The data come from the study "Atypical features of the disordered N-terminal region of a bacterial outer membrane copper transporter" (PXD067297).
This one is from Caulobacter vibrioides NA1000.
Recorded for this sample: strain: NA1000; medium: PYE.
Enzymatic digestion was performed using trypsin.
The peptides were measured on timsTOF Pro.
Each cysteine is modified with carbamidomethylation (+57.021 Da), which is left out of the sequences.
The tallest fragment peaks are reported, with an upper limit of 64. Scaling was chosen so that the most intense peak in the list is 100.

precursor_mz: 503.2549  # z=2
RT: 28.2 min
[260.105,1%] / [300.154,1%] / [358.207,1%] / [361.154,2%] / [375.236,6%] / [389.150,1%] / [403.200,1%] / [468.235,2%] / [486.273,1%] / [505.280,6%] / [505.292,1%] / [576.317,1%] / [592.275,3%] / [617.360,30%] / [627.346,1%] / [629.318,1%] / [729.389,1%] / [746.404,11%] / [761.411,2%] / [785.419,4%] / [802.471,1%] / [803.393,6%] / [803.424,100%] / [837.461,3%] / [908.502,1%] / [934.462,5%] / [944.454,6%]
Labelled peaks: 375.236 -> y3, 617.360 -> y5, 746.404 -> y6, 803.424 -> y7, 934.462 -> y8, 260.105 -> b3, 389.150 -> b4, 358.207 -> y3-NH3, 486.273 -> y4-H2O, 729.389 -> y6-NH3, 785.419 -> y7-H2O, 361.154 -> a4, 300.154 -> internal-GEL
Suggested sequence: AMGELESLR 99%
Elemental formula: C41H72N12O15S; Calculated monoisotopic mass: 1004.4961 Da; Precursor error: -0.8 ppm; Share of listed intensity explained: 83%; Backbone bonds with an ion: 5 of 8; From protein: DNA-directed RNA polymerase subunit beta (rpoB, B8GZW7); Residues: 1025-1033; Precursor neutral mass: 1004.495 Da; Order not shown by the fragments: L5-E6, S7-R9